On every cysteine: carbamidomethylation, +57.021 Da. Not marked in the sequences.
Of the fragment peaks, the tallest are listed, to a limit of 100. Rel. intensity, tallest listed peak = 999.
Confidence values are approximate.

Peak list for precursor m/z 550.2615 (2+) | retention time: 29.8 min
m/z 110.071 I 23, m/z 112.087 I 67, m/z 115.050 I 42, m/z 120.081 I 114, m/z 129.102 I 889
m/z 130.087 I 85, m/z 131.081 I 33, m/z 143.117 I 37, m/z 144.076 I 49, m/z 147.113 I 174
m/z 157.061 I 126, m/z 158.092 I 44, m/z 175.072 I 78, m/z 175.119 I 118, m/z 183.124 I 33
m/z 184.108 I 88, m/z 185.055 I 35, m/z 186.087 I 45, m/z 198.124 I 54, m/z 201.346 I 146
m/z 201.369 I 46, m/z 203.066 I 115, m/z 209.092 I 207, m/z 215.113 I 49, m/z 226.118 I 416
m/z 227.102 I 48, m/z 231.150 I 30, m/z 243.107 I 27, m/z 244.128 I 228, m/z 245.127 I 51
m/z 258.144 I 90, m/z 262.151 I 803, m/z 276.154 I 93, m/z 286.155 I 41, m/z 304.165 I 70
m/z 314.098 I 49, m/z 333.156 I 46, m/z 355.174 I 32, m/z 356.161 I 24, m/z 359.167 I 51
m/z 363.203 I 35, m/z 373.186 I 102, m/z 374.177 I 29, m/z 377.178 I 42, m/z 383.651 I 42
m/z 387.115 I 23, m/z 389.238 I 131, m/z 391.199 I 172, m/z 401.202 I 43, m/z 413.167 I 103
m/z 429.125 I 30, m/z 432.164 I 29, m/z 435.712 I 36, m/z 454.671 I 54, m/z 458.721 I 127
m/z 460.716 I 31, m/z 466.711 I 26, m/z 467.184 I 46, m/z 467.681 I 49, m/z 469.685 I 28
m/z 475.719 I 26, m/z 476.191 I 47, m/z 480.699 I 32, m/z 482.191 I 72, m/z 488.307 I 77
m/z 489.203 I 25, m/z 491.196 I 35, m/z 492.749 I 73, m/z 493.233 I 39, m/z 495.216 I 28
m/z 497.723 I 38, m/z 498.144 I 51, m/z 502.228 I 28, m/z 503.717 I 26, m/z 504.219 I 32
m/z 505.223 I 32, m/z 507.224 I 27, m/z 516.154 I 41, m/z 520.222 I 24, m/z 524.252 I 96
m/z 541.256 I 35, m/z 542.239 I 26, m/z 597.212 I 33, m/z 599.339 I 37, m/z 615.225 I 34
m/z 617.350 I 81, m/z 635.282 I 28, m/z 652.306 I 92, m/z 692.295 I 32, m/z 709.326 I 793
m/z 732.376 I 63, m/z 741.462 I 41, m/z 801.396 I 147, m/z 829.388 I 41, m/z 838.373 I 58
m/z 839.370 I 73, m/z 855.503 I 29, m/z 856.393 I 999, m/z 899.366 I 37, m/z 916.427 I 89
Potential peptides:
1. DKFGQFDSR - 0.99
PTMs: none; Matched intensity: 51%; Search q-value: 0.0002; Taxon: Tenebrio molitor; Measured neutral mass: 1098.508 Da
Fragment matches:
y1 175.119
y2 262.151
y3 377.178
y4 524.252
y5 652.306
y6 709.326
y7 856.393
y8²⁺ 492.749
b2 244.128
b3 391.199
b7 838.373
y1-NH3 158.092
y2-NH3 245.127
y3-H2O 359.167
y4-NH3 507.224
y5-NH3 635.282
y6-NH3 692.295
y7-NH3 839.370
b2-H2O 226.118
b2-NH3 227.102
b3-H2O 373.186
a3 363.203
p-H2O²⁺ 541.256
internal DS-CO 175.072
internal DS-H2O 185.055
internal GQ 186.087
internal DS 203.066
internal FGQ 333.156
R-NH3 immonium 112.087
F immonium 120.081

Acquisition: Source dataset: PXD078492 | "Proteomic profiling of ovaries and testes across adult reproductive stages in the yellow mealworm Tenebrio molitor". The biological material was derived from Tenebrio molitor. Sample conditions: material: ovary; time: 1 days post-eclosion. Proteolytic enzyme: trypsin. The spectra come from Q Exactive HF, and fragmentation was by HCD.